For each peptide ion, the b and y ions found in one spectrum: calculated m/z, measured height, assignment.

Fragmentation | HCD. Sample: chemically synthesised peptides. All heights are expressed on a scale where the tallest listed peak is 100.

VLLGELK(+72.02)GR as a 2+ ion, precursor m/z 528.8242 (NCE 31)
m/z=175.12; intensity=59; label=y1+
m/z=213.16; intensity=74; label=b2+
m/z=232.14; intensity=14; label=y2+
m/z=273.17; intensity=30; label=y4++
m/z=326.24; intensity=11; label=b3+
m/z=337.70; intensity=1; label=y5++
m/z=383.27; intensity=1; label=b4+
m/z=422.75; intensity=7; label=y7++
m/z=432.26; intensity=19; label=y3+
m/z=479.29; intensity=1; label=y8++
m/z=512.31; intensity=8; label=b5+
m/z=545.34; intensity=18; label=y4+
m/z=674.38; intensity=12; label=y5+
m/z=731.40; intensity=74; label=y6+
m/z=844.49; intensity=100; label=y7+
m/z=882.53; intensity=1; label=b8+
m/z=957.57; intensity=14; label=y8+

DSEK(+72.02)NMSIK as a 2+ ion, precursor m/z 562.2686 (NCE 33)
m/z=147.11; intensity=75; label=y1+
m/z=203.07; intensity=28; label=b2+
m/z=260.20; intensity=26; label=y2+
m/z=347.23; intensity=60; label=y3+
m/z=396.72; intensity=10; label=y6++
m/z=461.24; intensity=6; label=y7++
m/z=478.27; intensity=39; label=y4+
m/z=504.76; intensity=8; label=y8++
m/z=532.22; intensity=3; label=b4+
m/z=592.31; intensity=100; label=y5+
m/z=646.27; intensity=3; label=b5+
m/z=792.43; intensity=97; label=y6+
m/z=921.47; intensity=56; label=y7+
m/z=1008.50; intensity=5; label=y8+

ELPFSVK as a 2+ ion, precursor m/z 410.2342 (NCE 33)
m/z=147.11; intensity=100; label=y1+
m/z=243.13; intensity=28; label=b2+
m/z=246.18; intensity=16; label=y2+
m/z=289.17; intensity=63; label=y5++
m/z=333.21; intensity=55; label=y3+
m/z=480.28; intensity=57; label=y4+
m/z=577.33; intensity=91; label=y5+